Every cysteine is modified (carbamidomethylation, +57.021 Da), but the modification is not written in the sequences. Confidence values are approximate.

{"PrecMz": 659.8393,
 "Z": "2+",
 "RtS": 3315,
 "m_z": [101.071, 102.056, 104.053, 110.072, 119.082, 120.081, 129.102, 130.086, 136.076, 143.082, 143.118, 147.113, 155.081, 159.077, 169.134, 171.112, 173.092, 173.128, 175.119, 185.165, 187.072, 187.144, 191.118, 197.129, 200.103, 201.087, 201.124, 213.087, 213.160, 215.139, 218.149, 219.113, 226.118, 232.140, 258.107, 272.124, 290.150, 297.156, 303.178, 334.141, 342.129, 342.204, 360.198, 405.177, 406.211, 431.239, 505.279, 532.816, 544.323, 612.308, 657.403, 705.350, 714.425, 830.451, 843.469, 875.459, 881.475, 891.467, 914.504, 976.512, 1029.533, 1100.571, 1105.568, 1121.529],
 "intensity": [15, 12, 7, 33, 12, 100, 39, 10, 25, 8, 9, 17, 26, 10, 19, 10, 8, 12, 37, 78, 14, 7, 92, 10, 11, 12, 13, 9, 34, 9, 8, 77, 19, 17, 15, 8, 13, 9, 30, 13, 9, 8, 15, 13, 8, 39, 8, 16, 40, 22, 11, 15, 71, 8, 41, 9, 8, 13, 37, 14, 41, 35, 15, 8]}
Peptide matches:
* AFADAEGLIAQGR (confident, 99%)
Mods: none
Monoisotopic mass: 1317.6677 Da
Mass error: -2.8 ppm
Taxon: Myxococcus xanthus
Precursor neutral mass: 1317.664 Da
Fragment assignments: Imm-Q 101.071, Imm-E 102.056, Imm-F 120.081, int GL-CO 143.118, int AD-CO 159.077, int GL 171.112, int AE-CO 173.092, y1 175.119, int AD 187.072, a2 191.118, int AQ 200.103, int AE 201.087, b2 219.113, y2 232.140, int ADA 258.107, b3 290.150, int FAD 334.141, y3 360.198, b4 405.177, y4 431.239, y5 544.323, y6 657.403, y7 714.425, y8 843.469, y9 914.504, y10 1029.533, y11 1100.571

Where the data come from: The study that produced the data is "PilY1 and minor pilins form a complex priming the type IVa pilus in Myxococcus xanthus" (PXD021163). This one is from Myxococcus xanthus DK 1622. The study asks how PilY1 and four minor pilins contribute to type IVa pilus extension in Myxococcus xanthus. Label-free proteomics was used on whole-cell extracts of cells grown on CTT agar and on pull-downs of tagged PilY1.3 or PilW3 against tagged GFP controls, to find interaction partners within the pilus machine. Recorded for this sample: strain: DK1622 derivative. Peptides were generated by digestion with trypsin. For these measurements the instrument was Q Exactive.